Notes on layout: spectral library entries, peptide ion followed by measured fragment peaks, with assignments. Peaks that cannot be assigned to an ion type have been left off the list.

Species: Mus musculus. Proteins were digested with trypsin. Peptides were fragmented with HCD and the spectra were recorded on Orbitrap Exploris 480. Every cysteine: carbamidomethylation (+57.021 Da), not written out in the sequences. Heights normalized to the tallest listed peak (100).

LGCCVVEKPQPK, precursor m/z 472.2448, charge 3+
m/z = 129.103 | y = 73 | label = y1-H2O+ / m/z = 130.086 | y = 11 | label = y1-NH3+ / m/z = 133.043 | y = 14 | label = imm(C(cam)) / m/z = 143.118 | y = 11 | label = a2+ / m/z = 147.113 | y = 24 | label = y1+
m/z = 171.113 | y = 15 | label = b2+ / m/z = 218.059 | y = 11 | label = GC internal / m/z = 226.119 | y = 9 | label = PQ internal / m/z = 232.112 | y = 10 | label = CV-CO internal / m/z = 244.166 | y = 37 | label = y2+
m/z = 260.107 | y = 10 | label = CV internal / m/z = 378.090 | y = 9 | label = GCC internal / m/z = 469.277 | y = 27 | label = y4+ / m/z = 542.795 | y = 23 | label = y9++ / m/z = 597.370 | y = 16 | label = y5+
m/z = 622.809 | y = 33 | label = y10++ / m/z = 651.321 | y = 100 | label = y11++ / m/z = 726.414 | y = 30 | label = y6+ / m/z = 825.486 | y = 38 | label = y7+ / m/z = 924.550 | y = 17 | label = y8+
m/z = 1084.588 | y = 10 | label = y9+ / m/z = 1085.586 | y = 11 | label = y9+ M+1
Probability: 0.99

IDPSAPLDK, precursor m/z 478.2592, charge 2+
m/z = 129.102 | y = 10 | label = y1-H2O+ / m/z = 147.113 | y = 13 | label = y1+ / m/z = 185.092 | y = 6 | label = PS internal / m/z = 201.123 | y = 22 | label = a2+ / m/z = 229.118 | y = 22 | label = b2+
m/z = 256.129 | y = 5 | label = PSA internal / m/z = 262.141 | y = 5 | label = y2+ / m/z = 326.174 | y = 5 | label = b3+ / m/z = 364.203 | y = 100 | label = y7++ / m/z = 472.277 | y = 23 | label = y4+
m/z = 543.314 | y = 12 | label = y5+ / m/z = 630.346 | y = 30 | label = y6+ / m/z = 727.399 | y = 59 | label = y7+
Probability: 0.99

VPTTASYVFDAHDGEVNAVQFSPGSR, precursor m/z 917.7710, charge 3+
m/z = 169.133 | y = 45 | label = a2+ / m/z = 197.129 | y = 51 | label = b2+ / m/z = 298.176 | y = 22 | label = b3+ / m/z = 416.226 | y = 47 | label = y4+ / m/z = 503.259 | y = 42 | label = y5+
m/z = 650.331 | y = 44 | label = y6+ / m/z = 778.384 | y = 85 | label = y7+ / m/z = 795.855 | y = 23 | label = b15++ / m/z = 835.893 | y = 25 | label = y16++ / m/z = 877.452 | y = 43 | label = y8+
m/z = 884.751 | y = 42 | label = y25+++ / m/z = 885.089 | y = 86 | label = y25+++ M+1 / m/z = 948.501 | y = 67 | label = y9+ / m/z = 1016.484 | y = 39 | label = y19++ / m/z = 1062.535 | y = 58 | label = y10+
m/z = 1063.523 | y = 39 | label = b10-H2O+ / m/z = 1098.021 | y = 40 | label = y20++ / m/z = 1141.545 | y = 60 | label = y21++ / m/z = 1161.594 | y = 31 | label = y11+ / m/z = 1177.037 | y = 40 | label = y22++
m/z = 1227.575 | y = 43 | label = y23++ / m/z = 1228.072 | y = 100 | label = y23++ M+1 / m/z = 1269.590 | y = 25 | label = y24-NH3++ / m/z = 1278.115 | y = 70 | label = y24++ / m/z = 1347.668 | y = 36 | label = y13+
m/z = 1462.704 | y = 28 | label = y14+
Probability: 0.99

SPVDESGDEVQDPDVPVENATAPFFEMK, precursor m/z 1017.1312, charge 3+
m/z = 169.134 | y = 44 | label = PV-CO internal / m/z = 197.128 | y = 31 | label = PV internal / m/z = 213.087 | y = 44 | label = DP internal / m/z = 244.093 | y = 15 | label = QD internal / m/z = 278.153 | y = 13 | label = y2+
m/z = 284.160 | y = 17 | label = b3+ / m/z = 312.156 | y = 22 | label = PVD internal / m/z = 326.171 | y = 30 | label = PVE internal / m/z = 328.115 | y = 26 | label = DPD internal / m/z = 399.189 | y = 15 | label = b4+
m/z = 440.214 | y = 16 | label = VQDP internal / m/z = 511.250 | y = 24 | label = PVENA internal / m/z = 528.234 | y = 14 | label = b5+ / m/z = 740.862 | y = 83 | label = y13++ / m/z = 787.311 | y = 14 | label = b8+
m/z = 798.386 | y = 100 | label = y6+ / m/z = 869.423 | y = 38 | label = y7+ / m/z = 916.354 | y = 39 | label = b9+ / m/z = 970.471 | y = 60 | label = y8+ / m/z = 997.412 | y = 12 | label = b10-H2O+
m/z = 1015.423 | y = 49 | label = b10+ / m/z = 1041.502 | y = 24 | label = y9+ / m/z = 1143.486 | y = 32 | label = b11+ / m/z = 1155.552 | y = 33 | label = y10+ / m/z = 1258.507 | y = 76 | label = b12+
m/z = 1284.597 | y = 43 | label = y11+ / m/z = 1470.588 | y = 33 | label = b14+ / m/z = 1480.716 | y = 98 | label = y13+ / m/z = 1551.646 | y = 13 | label = b15-H2O+ / m/z = 1569.659 | y = 44 | label = b15+
Probability: 0.98

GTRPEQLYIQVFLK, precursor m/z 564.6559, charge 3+
m/z = 120.081 | y = 30 | label = imm(F) / m/z = 129.102 | y = 64 | label = y1-H2O+ / m/z = 130.086 | y = 10 | label = y1-NH3+ / m/z = 136.076 | y = 100 | label = imm(Y) / m/z = 147.113 | y = 18 | label = y1+
m/z = 242.150 | y = 12 | label = QL internal / m/z = 335.170 | y = 25 | label = b6++ / m/z = 391.712 | y = 24 | label = b7++ / m/z = 407.268 | y = 17 | label = y3+ / m/z = 473.244 | y = 11 | label = b8++
m/z = 506.338 | y = 17 | label = y4+ / m/z = 541.271 | y = 22 | label = b5+ / m/z = 617.368 | y = 18 | label = y5-NH3+ / m/z = 634.397 | y = 37 | label = y5+ / m/z = 669.332 | y = 70 | label = b6+
m/z = 747.479 | y = 62 | label = y6+ / m/z = 754.425 | y = 27 | label = a7+ / m/z = 782.418 | y = 58 | label = b7+ / m/z = 910.542 | y = 41 | label = y7+ / m/z = 945.478 | y = 24 | label = b8+
Probability: 0.99